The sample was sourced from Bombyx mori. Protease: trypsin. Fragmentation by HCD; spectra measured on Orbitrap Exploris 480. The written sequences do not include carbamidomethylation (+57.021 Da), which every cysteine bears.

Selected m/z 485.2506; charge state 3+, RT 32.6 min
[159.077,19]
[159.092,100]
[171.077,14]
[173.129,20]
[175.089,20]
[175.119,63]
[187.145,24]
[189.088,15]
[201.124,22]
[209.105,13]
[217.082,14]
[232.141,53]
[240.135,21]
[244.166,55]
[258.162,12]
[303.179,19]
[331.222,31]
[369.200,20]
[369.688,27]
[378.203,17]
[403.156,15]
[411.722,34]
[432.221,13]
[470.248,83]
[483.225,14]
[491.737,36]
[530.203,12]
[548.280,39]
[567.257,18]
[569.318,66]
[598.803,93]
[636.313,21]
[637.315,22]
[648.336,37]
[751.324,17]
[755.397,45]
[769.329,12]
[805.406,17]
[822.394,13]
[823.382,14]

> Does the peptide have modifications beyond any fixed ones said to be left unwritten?
Nope.

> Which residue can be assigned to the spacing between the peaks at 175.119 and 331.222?
The observed gap, 156.103, agrees with the residue mass of arginine (R), 156.101.

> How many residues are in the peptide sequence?
It contains 13 residues.

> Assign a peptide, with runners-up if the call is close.
GTVTLCPAHADRR, probability 99%

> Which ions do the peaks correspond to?
m/z 175.119: y1 +R
m/z 331.222: y2 +R
m/z 411.722: y7 2+
m/z 491.737: y8 2+ +C
m/z 548.280: y9 2+ +L
m/z 598.803: y10 2+ +T
m/z 648.336: y11 2+ +V
m/z 159.077: b2 +GT
m/z 637.315: y5-NH3
m/z 805.406: y7-NH3
m/z 483.225: y8-NH3 2+
m/z 240.135: b3-H2O

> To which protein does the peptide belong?
26S proteasome non-ATPase regulatory subunit 2 (A0A8R1WNQ0), residues 789 to 801.

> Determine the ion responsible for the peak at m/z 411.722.
m/z 411.722 is due to y7 2+, that is, the last 7 residues (PAHADRR), charge 2+.